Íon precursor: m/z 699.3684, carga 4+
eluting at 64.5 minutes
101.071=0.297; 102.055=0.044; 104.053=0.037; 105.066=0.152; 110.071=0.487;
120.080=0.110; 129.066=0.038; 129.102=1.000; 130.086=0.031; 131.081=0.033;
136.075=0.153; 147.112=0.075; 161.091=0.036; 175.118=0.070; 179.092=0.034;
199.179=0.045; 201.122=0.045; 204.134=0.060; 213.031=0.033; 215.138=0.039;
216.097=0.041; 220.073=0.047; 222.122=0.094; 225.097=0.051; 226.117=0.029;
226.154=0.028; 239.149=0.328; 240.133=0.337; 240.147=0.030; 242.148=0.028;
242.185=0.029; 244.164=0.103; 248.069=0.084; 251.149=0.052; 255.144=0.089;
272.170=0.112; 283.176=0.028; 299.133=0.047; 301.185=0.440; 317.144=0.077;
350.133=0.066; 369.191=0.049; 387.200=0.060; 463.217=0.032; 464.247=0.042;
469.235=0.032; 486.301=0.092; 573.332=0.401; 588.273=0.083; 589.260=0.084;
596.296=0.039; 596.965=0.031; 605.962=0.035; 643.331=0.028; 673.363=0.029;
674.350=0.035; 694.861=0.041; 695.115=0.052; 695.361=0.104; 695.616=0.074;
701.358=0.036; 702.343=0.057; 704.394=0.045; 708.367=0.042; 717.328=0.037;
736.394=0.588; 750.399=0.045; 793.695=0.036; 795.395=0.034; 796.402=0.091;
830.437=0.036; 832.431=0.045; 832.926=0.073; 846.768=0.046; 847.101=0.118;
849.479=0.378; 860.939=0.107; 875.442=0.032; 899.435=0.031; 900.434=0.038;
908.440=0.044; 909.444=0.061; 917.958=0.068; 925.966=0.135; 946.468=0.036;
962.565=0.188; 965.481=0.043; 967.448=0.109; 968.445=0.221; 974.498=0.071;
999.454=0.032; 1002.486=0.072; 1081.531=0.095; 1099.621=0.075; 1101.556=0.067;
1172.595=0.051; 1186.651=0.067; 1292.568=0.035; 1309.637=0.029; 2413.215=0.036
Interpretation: QKFSDLKLNGPQDHSHLLYSTIPR
Chance of being right: 99%
Other candidates: none found
Calculated mass: 2793.4562 Da; Cleavages seen: 14 of 23; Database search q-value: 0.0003; Protein: Catenin delta-1 (CTNND1, O60716); Species: Homo sapiens; Observed mass: 2793.444 Da; Order taken from the database: Q1-K2, F3-K7, P11-H14, T21-I22
Peak annotations: {"101.071": "a1", "110.071": "imm(H)", "120.080": "b2-H2O++", "136.075": "imm(Y)", "175.118": "y1", "215.138": "TI internal", "225.097": "HS internal", "226.117": "PQ internal", "239.149": "b2-H2O", "240.133": "b2-NH3", "242.185": "LK internal", "251.149": "HL internal", "255.144": "y2-NH3", "272.170": "y2", "350.133": "FSD internal", "387.200": "b3-NH3", "463.217": "FSDL internal", "486.301": "y4", "573.332": "y5", "588.273": "b5-H2O", "589.260": "b5-NH3", "694.861": "precursor-H2O++++", "695.115": "precursor-NH3++++", "695.361": "precursor-NH3++++ isotope", "695.616": "precursor-NH3++++ 2nd isotope", "701.358": "b6-H2O", "702.343": "b6-NH3", "736.394": "y6", "830.437": "b7-NH3", "832.431": "y14++", "832.926": "y14++ isotope", "846.768": "y22+++", "847.101": "y22+++ isotope", "849.479": "y7", "860.939": "y15++", "908.440": "b16-NH3++", "909.444": "y16-NH3++", "917.958": "y16++", "962.565": "y8", "974.498": "y17++", "1099.621": "y9", "1186.651": "y10"}
Probably mixed in: TSQLGDSPFYPGK [z=2] - y1 147.112, y2 204.134, y3 301.185, b3 317.144, y4 464.247, y6 708.367, y7 795.395, y9 967.448

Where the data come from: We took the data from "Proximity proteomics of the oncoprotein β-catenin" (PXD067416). The sample analysed here came from Homo sapiens. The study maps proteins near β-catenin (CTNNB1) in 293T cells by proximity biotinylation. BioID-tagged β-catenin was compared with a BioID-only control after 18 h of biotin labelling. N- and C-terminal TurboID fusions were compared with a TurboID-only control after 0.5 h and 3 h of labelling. Digestion of the proteins employed trypsin. The spectra come from LTQ Orbitrap Velos, and fragmentation was by HCD.